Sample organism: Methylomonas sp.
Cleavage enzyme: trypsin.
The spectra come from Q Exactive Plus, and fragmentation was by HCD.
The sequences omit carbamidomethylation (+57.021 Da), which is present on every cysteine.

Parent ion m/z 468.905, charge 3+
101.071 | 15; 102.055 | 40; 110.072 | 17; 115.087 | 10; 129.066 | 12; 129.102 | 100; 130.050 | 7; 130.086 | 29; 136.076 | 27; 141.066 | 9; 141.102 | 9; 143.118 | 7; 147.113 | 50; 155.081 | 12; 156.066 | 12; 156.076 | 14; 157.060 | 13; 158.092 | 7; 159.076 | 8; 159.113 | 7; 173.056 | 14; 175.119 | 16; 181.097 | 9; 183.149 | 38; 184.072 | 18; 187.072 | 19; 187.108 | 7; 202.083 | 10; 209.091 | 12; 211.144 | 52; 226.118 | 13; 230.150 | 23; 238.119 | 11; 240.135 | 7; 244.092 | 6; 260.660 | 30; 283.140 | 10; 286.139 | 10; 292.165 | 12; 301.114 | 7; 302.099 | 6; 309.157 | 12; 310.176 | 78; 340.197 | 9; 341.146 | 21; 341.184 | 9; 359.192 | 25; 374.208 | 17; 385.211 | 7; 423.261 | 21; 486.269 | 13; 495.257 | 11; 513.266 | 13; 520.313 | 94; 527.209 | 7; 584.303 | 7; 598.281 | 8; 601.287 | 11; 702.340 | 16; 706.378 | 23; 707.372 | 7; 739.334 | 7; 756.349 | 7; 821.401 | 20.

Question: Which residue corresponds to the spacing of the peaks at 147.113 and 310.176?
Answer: With a residue mass of 163.063, tyrosine (Y) matches the gap of 163.063.

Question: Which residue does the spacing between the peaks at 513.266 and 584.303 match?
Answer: A gap of 71.037 fits alanine (A), residue mass 71.037.

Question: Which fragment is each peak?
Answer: {"101.071": "internal-GA-CO", "102.055": "imm. E", "129.066": "internal-GA", "129.102": "y(1)-H2O", "130.086": "y(1)-NH3", "136.076": "imm. Y", "147.113": "y(1)", "155.081": "internal-PG", "159.076": "internal-AD-CO", "173.056": "internal-DG", "183.149": "internal-PL-CO", "187.072": "internal-AD", "211.144": "internal-PL", "226.118": "internal-PGA", "230.150": "b(2)", "244.092": "internal-GAD", "260.660": "y(4)^2", "292.165": "y(2)-H2O", "301.114": "internal-GADG", "302.099": "internal-DGE", "310.176": "y(2)", "341.146": "internal-PGAD", "341.184": "b(3)-H2O", "359.192": "b(3)", "374.208": "internal-PLY", "423.261": "y(3)", "495.257": "b(5)-H2O", "513.266": "b(5)", "520.313": "y(4)", "527.209": "internal-PGADGE", "584.303": "b(6)", "706.378": "y(6)", "756.349": "b(8)", "821.401": "y(7)"}

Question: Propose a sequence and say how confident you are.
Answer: TKEPGADGEPLYK
Chance of being right: 99%

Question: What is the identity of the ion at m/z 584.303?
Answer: mz=584.303; ion=b(6); description=the first 6 residues (TKEPGA), charge 1+

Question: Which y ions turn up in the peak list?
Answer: y1, y2, y3, y4, y6 and y7.

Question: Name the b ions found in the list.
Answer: b2, b3, b5, b6 and b8.